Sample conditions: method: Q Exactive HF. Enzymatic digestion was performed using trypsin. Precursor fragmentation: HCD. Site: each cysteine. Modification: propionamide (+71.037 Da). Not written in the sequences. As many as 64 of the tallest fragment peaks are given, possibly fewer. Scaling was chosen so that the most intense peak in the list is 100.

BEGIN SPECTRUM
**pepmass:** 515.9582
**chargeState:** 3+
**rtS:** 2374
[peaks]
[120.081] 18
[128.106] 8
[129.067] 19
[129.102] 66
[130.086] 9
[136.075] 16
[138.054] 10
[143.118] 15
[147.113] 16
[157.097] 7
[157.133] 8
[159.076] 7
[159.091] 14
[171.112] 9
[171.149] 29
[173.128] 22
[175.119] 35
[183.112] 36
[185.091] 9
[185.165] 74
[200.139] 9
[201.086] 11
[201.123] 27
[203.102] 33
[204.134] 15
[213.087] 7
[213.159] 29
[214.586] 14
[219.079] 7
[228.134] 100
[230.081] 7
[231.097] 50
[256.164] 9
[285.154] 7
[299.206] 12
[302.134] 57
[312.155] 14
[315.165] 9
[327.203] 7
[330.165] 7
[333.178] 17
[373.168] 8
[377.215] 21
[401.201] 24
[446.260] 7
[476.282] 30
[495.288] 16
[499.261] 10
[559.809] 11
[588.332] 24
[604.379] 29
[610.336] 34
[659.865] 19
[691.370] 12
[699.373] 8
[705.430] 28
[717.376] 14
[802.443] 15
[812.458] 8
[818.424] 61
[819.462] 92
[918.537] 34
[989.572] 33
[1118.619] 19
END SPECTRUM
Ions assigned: 228.134 -> b3+, 819.462 -> y7+, 302.134 -> int(TEA), 175.119 -> y1+, 918.537 -> y8+, 610.336 -> y11++, 989.572 -> y9+, 476.282 -> y4+, 604.379 -> y5+, 705.430 -> y6+, 401.201 -> int(VTEA), 377.215 -> y3+, 129.067 -> b2+, 1118.619 -> y10+, 659.865 -> y12++, 495.288 -> y9++, 802.443 -> y7-NH3+, 312.155 -> int(VTE-H2O), 299.206 -> a4+, 559.809 -> y10++, 315.165 -> int(VNT), 256.164 -> int(GVV), 200.139 -> a3+, 285.154 -> int(AVN), 330.165 -> int(VTE), 327.203 -> b4+
Candidate sequences:
#1 AGVVTEAVNTKVTTR 99%
PTMs: none; Error: +0.4 ppm; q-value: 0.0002; From protein: Uncharacterized protein (PANT1444_LOCUS10839, A0A7S0EMT2); Location: 137-151; Observed mass: 1544.853 Da; Order not fixed by the main ion series: A1-G2